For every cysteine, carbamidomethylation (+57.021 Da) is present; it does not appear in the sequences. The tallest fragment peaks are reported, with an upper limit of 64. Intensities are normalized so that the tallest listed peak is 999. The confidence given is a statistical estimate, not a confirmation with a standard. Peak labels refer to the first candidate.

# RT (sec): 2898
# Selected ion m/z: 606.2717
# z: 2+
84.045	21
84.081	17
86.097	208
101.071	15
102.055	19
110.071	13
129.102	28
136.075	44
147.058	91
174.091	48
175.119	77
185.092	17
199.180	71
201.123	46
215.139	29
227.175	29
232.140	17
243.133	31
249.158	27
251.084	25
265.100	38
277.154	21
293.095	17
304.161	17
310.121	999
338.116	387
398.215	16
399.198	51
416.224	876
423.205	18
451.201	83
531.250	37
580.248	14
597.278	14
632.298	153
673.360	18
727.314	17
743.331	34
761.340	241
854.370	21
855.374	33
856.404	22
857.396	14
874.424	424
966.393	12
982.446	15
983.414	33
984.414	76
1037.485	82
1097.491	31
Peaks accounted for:
ion	m/z
a2+	310.121
y4+	416.224
y8+	874.424
b2+	338.116
y7+	761.340
imm L/I	86.097
y6+	632.298
a1+	147.058
b3+	451.201
y9+	1037.485
y1+	175.119
y4-NH3+	399.198
imm Y	136.075
y5+	531.250
y7-H2O+	743.331
internal LE	243.133
internal LE-CO	215.139
internal YL-CO	249.158
internal YL	277.154
imm E-H2O	84.045
imm E	102.055
a3+	423.205
internal PS	185.092
y2+	232.140
y4-H2O+	398.215
y8-NH3+	857.396
Candidate sequences:
1. (carb)-MYLETDPSGR (prob. 0.85)
2. other (prob. 0.15)
Modifications: carbamylation on the N-terminus | Precursor mass error: +0.0 ppm | Matched intensity: 86% | Bond coverage: 8 of 9 | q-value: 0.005 | From protein: Scinderin (Scin, Q60604) | Protein positions: 676-685 | Precursor neutral mass: 1210.529 Da | Residues the ladder does not order: P7-S8

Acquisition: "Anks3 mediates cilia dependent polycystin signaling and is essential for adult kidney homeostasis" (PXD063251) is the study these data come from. This one is from Mus musculus. Sample conditions: strain: Pkd1 flox/flox; Pax8rtTA; TetOCre; material: primary kidney cell culture; extract: anti-Anks3 immunoprecipitate, 75 kDa gel band. Enzyme used for proteolysis: trypsin. The peptides were measured on Q Exactive Plus.